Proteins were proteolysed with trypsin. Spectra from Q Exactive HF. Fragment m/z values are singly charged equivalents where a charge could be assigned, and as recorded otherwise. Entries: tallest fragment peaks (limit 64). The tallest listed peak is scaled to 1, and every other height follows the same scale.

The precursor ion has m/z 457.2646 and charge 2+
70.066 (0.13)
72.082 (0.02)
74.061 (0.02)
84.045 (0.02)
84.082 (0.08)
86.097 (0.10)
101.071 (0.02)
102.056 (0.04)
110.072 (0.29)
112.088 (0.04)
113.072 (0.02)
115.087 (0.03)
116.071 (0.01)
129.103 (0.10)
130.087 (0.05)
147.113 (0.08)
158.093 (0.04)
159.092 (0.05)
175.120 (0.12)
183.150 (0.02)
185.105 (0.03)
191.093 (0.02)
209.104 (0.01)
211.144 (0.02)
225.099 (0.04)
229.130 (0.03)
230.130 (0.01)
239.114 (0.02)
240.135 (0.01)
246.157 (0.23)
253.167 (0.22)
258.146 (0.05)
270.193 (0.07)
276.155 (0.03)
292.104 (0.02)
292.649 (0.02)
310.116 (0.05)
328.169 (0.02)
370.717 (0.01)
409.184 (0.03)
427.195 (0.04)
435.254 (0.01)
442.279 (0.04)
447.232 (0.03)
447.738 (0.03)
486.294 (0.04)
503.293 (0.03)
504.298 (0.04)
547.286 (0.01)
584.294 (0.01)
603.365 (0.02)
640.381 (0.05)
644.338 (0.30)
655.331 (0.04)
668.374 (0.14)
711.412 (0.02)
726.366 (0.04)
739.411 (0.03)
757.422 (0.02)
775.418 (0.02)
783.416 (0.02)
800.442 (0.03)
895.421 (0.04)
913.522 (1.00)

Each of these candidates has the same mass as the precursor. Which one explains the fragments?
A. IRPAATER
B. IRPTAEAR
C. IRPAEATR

(B)

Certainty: very high
Peak labels:
mz,ion
70.066,immonium P
74.061,immonium T
84.045,immonium E-H2O
86.097,immonium L/I
102.056,immonium E
112.088,immonium R-NH3
158.093,y1-NH3
175.120,y1
229.130,y2-NH3
246.157,y2
253.167,b2-NH3
270.193,b2
547.286,y5
640.381,a6
644.338,y6
668.374,b6
711.412,a7
739.411,b7
783.416,y7-NH3
800.442,y7
913.522,precursor